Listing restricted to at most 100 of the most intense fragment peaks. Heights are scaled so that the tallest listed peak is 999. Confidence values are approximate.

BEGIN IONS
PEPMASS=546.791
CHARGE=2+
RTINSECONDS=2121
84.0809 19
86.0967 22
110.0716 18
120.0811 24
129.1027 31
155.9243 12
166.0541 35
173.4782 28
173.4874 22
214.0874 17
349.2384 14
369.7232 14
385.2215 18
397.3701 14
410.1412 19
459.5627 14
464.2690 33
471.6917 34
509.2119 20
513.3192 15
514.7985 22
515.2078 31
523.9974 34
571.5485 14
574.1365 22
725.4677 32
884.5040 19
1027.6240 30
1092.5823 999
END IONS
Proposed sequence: RLDKVLSDM(ox)
Confidence: 90%
Modifications: oxidation on M9
Chemical formula: C45H81N13O16S
Explained intensity: 72%
Backbone bonds with an ion: 4 of 8
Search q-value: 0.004
Protein: PAXIP1-associated glutamate-rich protein 1 (PAGR1, Q9BTK6)
Location: 200-208
Taxon: Homo sapiens
Neutral mass: 1091.567 Da
Peaks accounted for: 166.0541: y1, 385.2215: b3, 513.3192: b4, 725.4677: b6, 464.2690: b8(2+), 1092.5823: precursor, 84.0809: immonium K-17, 86.0967: immonium L/I

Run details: organism=Homo sapiens. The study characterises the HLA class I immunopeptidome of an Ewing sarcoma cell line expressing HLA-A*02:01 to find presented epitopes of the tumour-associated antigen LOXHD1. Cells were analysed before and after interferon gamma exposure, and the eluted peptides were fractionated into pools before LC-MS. The sample: run type: fraction series; strain: SK-N-MC expressing HLA-A*02:01; material: cells; health: Ewing sarcoma; treatment: untreated; extract: HLA class I peptides (bb7.2 immunoprecipitation); fraction: 10. Protease digestion: not performed. MS/MS acquired on Orbitrap Fusion.